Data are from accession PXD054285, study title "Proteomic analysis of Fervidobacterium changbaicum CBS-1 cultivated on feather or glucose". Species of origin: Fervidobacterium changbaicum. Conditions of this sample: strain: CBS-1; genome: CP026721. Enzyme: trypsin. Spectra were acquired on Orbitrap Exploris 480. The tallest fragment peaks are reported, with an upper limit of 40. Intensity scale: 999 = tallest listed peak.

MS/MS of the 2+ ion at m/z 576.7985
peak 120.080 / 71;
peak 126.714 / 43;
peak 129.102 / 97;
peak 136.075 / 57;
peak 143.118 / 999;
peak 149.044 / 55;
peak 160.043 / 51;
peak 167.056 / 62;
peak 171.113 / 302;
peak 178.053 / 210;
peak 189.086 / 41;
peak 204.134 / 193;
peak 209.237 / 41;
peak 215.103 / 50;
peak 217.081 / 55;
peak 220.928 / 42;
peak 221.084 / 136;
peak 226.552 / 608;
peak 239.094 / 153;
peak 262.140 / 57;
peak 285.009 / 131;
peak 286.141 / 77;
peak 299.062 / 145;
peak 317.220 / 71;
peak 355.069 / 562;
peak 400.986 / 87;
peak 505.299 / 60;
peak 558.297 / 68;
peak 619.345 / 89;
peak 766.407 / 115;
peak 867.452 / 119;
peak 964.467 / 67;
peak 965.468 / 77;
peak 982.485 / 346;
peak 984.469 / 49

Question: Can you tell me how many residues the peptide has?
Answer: The peptide is 11 residues long.

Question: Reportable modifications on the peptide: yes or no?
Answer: No, none to report.

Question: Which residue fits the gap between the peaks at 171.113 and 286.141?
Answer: Observed difference: 115.028. Matching residue: aspartate (D). Residue mass: 115.027.

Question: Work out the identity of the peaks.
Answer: 204.13 = y(2), 317.22 = y(3), 505.30 = y(5), 619.35 = y(6), 766.41 = y(7), 867.45 = y(8), 982.49 = y(9), 171.11 = b(2), 286.14 = b(3), 129.10 = y(1)-H2O, 964.47 = y(9)-H2O, 965.47 = y(9)-NH3, 143.12 = a(2), 189.09 = internal ST, 215.10 = internal VD, 217.08 = internal DT, 120.08 = F immonium

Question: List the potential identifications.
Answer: AVDTFNSTIGK, 0.90 or AVDTFNTTVGK, 0.05
More than one peptide fits the precursor and some of the fragments.

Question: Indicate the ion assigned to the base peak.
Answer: Ion a(2) is the peak at m/z 143.118: the first 2 residues (AV), charge 1+, minus CO.